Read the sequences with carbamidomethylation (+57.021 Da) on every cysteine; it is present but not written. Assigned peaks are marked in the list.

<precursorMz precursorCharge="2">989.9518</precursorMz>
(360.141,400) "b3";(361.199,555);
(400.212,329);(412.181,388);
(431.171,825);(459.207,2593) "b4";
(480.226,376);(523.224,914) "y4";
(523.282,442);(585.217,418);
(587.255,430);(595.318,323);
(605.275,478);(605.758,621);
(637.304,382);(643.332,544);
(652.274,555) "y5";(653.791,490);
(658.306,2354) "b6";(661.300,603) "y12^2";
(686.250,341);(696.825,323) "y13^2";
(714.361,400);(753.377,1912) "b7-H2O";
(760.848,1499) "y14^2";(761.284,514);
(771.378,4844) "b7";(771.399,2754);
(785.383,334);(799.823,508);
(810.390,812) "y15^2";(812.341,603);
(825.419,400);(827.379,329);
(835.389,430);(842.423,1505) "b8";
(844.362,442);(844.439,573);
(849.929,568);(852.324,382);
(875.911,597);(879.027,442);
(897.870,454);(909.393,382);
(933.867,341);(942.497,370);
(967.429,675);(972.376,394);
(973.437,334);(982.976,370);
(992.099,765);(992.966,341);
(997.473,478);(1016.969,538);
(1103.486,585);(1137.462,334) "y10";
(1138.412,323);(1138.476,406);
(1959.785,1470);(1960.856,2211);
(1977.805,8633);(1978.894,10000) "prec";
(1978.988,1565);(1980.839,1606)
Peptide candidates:
* TEEVQALAN[+0.9840]GLAEETSCR, probability 0.60
* anything else, probability 0.40
Observed mass: 1977.889 Da

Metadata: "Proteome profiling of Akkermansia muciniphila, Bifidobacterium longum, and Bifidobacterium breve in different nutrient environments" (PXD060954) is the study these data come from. Origin (species): Akkermansia muciniphila ATCC BAA-835. Protease: trypsin. Instrument for these spectra: timsTOF Pro.